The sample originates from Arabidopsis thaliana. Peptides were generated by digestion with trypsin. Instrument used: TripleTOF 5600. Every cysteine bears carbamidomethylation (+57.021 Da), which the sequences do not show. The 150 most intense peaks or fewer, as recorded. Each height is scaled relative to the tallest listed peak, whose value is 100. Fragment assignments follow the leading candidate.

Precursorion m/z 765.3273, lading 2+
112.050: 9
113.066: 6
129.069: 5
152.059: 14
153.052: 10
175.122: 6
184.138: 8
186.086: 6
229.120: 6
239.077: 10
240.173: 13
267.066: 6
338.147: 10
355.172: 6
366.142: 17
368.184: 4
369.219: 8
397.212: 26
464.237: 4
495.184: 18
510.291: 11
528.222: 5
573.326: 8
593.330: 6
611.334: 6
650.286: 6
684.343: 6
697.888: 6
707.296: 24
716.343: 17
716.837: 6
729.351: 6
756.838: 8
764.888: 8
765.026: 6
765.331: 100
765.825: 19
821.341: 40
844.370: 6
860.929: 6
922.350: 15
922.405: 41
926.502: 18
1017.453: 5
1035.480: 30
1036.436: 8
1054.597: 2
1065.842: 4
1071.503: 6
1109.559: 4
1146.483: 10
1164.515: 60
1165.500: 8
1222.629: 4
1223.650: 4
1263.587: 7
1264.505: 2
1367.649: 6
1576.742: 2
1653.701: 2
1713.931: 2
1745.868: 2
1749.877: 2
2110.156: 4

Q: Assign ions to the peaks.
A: {"175.12": "y_1 +R", "650.29": "y_6", "707.30": "y_7 +G", "821.34": "y_8 +N", "922.41": "y_9 +T", "1035.48": "y_10 +L", "1164.52": "y_11 +E", "1263.59": "y_12 +V", "366.14": "b_3 +S[Phospho]VV", "495.18": "b_4 +E", "1017.45": "y_10-H2O", "1146.48": "y_11-H2O", "397.21": "b_4-H3PO4", "510.29": "b_5-H3PO4", "611.33": "b_6-H3PO4", "1036.44": "b_10-H2O", "1165.50": "b_11-H2O", "239.08": "a_2", "338.15": "a_3", "716.34": "p-H3PO4++", "765.33": "p++", "229.12": "VE internal"}

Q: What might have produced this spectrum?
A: S[Phospho]VVELTNGSSEDGR
Probability correct: 0.99
Other possibilities: none in contention

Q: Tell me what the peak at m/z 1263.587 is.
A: m/z 1263.587 is assigned as y_12, that is, the last 12 residues (VELTNGSSEDGR), charge 1+.

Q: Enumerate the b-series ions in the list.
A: b3 and b4.